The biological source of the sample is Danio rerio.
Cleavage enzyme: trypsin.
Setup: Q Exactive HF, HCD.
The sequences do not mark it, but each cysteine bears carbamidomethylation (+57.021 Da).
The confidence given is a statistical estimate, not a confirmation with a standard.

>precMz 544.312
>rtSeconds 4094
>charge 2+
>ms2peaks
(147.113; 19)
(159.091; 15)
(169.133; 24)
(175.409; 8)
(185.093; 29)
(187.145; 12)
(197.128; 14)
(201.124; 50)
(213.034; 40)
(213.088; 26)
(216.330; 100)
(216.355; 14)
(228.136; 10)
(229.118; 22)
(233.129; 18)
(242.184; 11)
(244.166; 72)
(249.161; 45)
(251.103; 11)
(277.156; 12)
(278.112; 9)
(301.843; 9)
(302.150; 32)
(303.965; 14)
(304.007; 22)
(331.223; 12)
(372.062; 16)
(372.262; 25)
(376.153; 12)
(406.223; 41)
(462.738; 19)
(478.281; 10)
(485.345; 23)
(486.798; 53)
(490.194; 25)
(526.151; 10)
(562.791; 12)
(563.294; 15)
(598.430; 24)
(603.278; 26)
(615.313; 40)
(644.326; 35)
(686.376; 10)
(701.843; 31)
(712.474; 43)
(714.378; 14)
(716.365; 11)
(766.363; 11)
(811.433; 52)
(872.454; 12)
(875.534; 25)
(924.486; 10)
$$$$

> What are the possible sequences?
DPYNILKPK (confident)

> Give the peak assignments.
147.113 → y1
185.093 → a2
213.088 → b2
244.166 → y2
372.262 → y3
376.153 → b3
478.281 → y8-17^2
485.345 → y4
486.798 → y8^2
490.194 → b4
598.430 → y5
603.278 → b5
712.474 → y6
716.365 → b6
875.534 → y7
924.486 → b8-17

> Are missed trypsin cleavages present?
No.

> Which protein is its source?
Cytochrome c oxidase subunit 5B, mitochondrial (cox5bb, A0AB13A3X0), residues 58 to 66.

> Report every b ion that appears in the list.
b2, b3, b4, b5 and b6.

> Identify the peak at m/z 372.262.
m/z 372.262 is labelled y3, which refers to the last 3 residues (KPK), charge 1+.